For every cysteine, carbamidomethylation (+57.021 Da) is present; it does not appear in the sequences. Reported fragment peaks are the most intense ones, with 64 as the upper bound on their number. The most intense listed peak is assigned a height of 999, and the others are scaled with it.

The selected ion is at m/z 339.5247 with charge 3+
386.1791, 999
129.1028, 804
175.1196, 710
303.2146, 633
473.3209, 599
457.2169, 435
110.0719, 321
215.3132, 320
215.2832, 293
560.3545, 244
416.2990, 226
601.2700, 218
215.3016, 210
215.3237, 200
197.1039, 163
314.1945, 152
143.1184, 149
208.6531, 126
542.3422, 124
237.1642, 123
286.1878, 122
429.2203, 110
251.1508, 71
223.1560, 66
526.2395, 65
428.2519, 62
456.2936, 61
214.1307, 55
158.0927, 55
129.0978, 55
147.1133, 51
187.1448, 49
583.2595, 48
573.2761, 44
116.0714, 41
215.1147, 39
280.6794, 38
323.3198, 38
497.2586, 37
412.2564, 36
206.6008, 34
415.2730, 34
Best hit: GRGDASGLKR, 99%
Mods: none; Elemental formula: C40H73N17O14; Theoretical neutral mass: 1015.5523 Da; Mass error: -0.0 ppm; Explained intensity: 63%; Cleavages seen: 7 of 9; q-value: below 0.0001; Species: Homo sapiens; Measured neutral mass: 1015.552 Da
Annotation:
386.1791, 999 b4
129.1028, 804 n/a
175.1196, 710 y1
303.2146, 633 y2
473.3209, 599 y4
457.2169, 435 b5
110.0719, 321 n/a
215.3132, 320 n/a
215.2832, 293 n/a
560.3545, 244 y5
416.2990, 226 y3
601.2700, 218 b7
215.3016, 210 n/a
215.3237, 200 n/a
197.1039, 163 b2-NH3
314.1945, 152 n/a
143.1184, 149 n/a
208.6531, 126 y3 2+
542.3422, 124 y5-H2O
237.1642, 123 y4 2+
286.1878, 122 y2-NH3
429.2203, 110 a5
251.1508, 71 n/a
223.1560, 66 n/a
526.2395, 65 b6-H2O
428.2519, 62 n/a
456.2936, 61 y4-NH3
214.1307, 55 b2
158.0927, 55 y1-NH3
129.0978, 55 n/a
147.1133, 51 n/a
187.1448, 49 n/a
583.2595, 48 b7-H2O
573.2761, 44 a7
116.0714, 41 n/a
215.1147, 39 n/a
280.6794, 38 y5 2+
323.3198, 38 n/a
497.2586, 37 n/a
412.2564, 36 n/a
206.6008, 34 n/a
415.2730, 34 n/a

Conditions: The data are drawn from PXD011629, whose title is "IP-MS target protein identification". Sample conditions: material: SDS-PAGE gel band of immunoprecipitate; treatment: immunoprecipitation with monoclonal antibody; extract: antibody pull-down, in-gel digest. The protease here was trypsin. Fragmentation technique: HCD.